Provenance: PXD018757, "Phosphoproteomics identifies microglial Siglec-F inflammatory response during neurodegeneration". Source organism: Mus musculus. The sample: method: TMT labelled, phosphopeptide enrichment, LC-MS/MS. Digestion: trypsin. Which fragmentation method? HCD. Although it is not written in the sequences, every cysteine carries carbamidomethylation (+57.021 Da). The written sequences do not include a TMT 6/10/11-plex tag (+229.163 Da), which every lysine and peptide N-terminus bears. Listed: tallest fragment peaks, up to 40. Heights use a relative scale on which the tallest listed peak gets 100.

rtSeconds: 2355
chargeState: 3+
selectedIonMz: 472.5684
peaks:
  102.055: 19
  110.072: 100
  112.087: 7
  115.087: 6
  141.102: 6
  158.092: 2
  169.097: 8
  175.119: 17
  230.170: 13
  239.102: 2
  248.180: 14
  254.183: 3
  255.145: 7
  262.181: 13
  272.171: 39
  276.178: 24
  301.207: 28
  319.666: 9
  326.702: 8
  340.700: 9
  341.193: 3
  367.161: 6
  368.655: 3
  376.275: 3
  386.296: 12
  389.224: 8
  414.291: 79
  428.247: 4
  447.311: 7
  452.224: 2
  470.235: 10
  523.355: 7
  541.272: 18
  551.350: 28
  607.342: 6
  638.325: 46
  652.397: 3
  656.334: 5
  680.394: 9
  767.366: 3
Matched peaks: y1 (175.12), y2 (272.17), y6^2 (368.66), b1 (301.21), b2 (414.29), b3 (551.35), b3^2 (276.18), b4 (680.39), b4^2 (340.70), b5^2 (389.22), y1-NH3 (158.09), y2-NH3 (255.15), y3-H3PO4 (341.19), y4-H3PO4 (470.24), y5-H3PO4 (541.27), y6-H3PO4 (638.33), y6-H3PO4^2 (319.67), y7-H3PO4 (767.37), a2 (386.30), a3 (523.36), a4 (652.40), internal PA-CO (141.10), internal PA (169.10), imm. E (102.06), imm. H (110.07), imm. R-NH3 (112.09), intact tag (230.17)
Proposed peptides: {"AIHEPAES[+79.9663]PR": "confident"}
Formula: C55[13C]4H96N16[15N]O21P | Precursor mass error: +1.8 ppm | Matched intensity: 87% | Bonds covered: 7 of 9 | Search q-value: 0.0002 | Neutral mass: 1414.683 Da